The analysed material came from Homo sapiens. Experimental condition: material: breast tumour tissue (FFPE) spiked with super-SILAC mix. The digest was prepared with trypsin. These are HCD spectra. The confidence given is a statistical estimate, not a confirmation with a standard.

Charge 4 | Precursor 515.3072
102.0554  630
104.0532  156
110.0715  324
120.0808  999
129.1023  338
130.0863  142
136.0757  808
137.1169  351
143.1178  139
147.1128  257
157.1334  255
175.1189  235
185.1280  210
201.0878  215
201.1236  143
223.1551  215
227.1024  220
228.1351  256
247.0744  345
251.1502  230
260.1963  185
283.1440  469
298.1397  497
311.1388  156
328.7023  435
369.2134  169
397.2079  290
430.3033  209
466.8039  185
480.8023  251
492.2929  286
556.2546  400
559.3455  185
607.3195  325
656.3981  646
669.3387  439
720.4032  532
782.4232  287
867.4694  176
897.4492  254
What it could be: {"HIGKVVVQVLAEEPEAVLK": "strong"}
Formula: C94H160N24O27
Precursor mass error: +5.4 ppm
Protein: Fatty acid synthase (FASN, P49327)
Protein positions: 1848-1866
Protein's organism: Homo sapiens
Stretches of unproven order: H1-I2, G3-V9, L10-E13, A16-V17
Peak assignments:
y1 147.11
y2 260.20
y4 430.30
y5 559.35
y6 656.40
y6^2 328.70
b2 251.15
b9^2 480.80
y1-18 129.10
y1-17 130.09
y8-17 897.45
a2 223.16
PEA internal 298.14
PEAV internal 397.21
immonium E 102.06
immonium H 110.07